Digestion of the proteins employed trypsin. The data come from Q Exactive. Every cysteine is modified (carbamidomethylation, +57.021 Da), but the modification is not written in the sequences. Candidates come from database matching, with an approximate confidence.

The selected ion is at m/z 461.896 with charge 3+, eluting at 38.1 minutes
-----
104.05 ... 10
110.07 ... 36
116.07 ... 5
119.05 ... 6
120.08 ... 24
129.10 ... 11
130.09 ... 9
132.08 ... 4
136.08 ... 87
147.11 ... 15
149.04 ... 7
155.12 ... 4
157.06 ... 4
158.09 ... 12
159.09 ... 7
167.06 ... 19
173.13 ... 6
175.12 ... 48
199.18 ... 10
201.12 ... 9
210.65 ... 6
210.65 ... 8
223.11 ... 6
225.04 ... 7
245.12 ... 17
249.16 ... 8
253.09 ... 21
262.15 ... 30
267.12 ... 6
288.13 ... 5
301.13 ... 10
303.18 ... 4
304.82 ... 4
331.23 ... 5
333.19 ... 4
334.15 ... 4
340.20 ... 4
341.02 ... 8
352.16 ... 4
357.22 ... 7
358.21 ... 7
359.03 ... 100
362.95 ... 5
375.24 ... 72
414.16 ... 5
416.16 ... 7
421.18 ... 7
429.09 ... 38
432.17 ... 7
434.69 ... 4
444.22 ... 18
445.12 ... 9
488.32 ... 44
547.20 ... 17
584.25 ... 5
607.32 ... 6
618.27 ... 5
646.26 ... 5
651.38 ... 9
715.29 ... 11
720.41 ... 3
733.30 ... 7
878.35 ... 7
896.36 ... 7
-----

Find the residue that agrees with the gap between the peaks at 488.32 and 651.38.
With a residue mass of 163.06, tyrosine (Y) matches the gap of 163.06.

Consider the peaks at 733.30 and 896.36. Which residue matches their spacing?
A gap of 163.06 fits tyrosine (Y), residue mass 163.06.

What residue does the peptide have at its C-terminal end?
The residue is arginine (R).

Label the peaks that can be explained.
175.12 (y1), 262.15 (y2), 375.24 (y3), 488.32 (y4), 651.38 (y5), 432.17 (b3), 547.20 (b4), 646.26 (b5), 733.30 (b6), 896.36 (b7), 158.09 (y1-17), 245.12 (y2-17), 357.22 (y3-18), 358.21 (y3-17), 720.41 (y6-18), 414.16 (b3-18), 715.29 (b6-18), 878.35 (b7-18), 267.12 (a2), 618.27 (a5), 173.13 (internal-LS-28), 201.12 (internal-LS), 253.09 (internal-HD), 301.13 (internal-YH), 352.16 (internal-HDV), 416.16 (internal-YHD), 104.05 (M immonium), 110.07 (H immonium), 136.08 (Y immonium)

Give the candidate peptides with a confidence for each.
1. MYHDVSYLLSR (0.99)

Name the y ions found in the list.
y1, y2, y3, y4 and y5.

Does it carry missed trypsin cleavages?
Zero.